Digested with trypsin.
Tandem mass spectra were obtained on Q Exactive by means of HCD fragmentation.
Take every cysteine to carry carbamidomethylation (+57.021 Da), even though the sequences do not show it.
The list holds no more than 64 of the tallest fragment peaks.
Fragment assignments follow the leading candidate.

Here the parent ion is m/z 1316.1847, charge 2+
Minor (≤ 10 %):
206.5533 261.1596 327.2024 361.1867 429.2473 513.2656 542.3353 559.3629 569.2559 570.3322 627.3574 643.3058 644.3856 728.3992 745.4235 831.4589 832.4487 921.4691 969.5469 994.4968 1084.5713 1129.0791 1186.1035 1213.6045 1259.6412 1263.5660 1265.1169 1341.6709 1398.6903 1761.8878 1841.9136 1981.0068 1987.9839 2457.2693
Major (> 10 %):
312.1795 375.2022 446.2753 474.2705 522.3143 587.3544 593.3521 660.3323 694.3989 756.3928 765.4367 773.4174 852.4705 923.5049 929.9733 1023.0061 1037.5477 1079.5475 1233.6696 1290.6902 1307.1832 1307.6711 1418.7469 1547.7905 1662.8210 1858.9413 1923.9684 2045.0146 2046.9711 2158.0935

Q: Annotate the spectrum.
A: b2 at 261.1596; y2 at 312.1795; int(NVL) at 327.2024; int(FNV) at 361.1867; b3 at 375.2022; a4 at 446.2753; b4 at 474.2705; y4 at 522.3143; a5 at 559.3629; int(PVDEQ) at 569.2559; b5-NH3 at 570.3322; b5 at 587.3544; y5 at 593.3521; y6 at 694.3989; a7 at 745.4235; b7-NH3 at 756.3928; y7 at 765.4367; b7 at 773.4174; y8 at 852.4705; y18-NH3++ at 921.4691; y9 at 923.5049; y18++ at 929.9733; b9 at 969.5469; y19++ at 994.4968; y20++ at 1023.0061; y10 at 1037.5477; y21++ at 1079.5475; b10 at 1084.5713; y22++ at 1129.0791; y23++ at 1186.1035; b11 at 1213.6045; y12 at 1233.6696; y24++ at 1259.6412; y13 at 1290.6902; prec-H2O++ at 1307.1832; prec-NH3++ at 1307.6711; b12 at 1341.6709; b13 at 1398.6903; y14 at 1418.7469; y15 at 1547.7905; y16 at 1662.8210; y17 at 1761.8878; y18-NH3 at 1841.9136; y18 at 1858.9413; y19 at 1987.9839; y20 at 2045.0146; y21 at 2158.0935

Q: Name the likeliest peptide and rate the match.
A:
- IFNVLGEPVDEQGPVNASATAPIHR (near certain)

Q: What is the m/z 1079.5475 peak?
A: m/z 1079.5475 is y21++: the last 21 residues (LGEPVDEQGPVNASATAPIHR), charge 2+.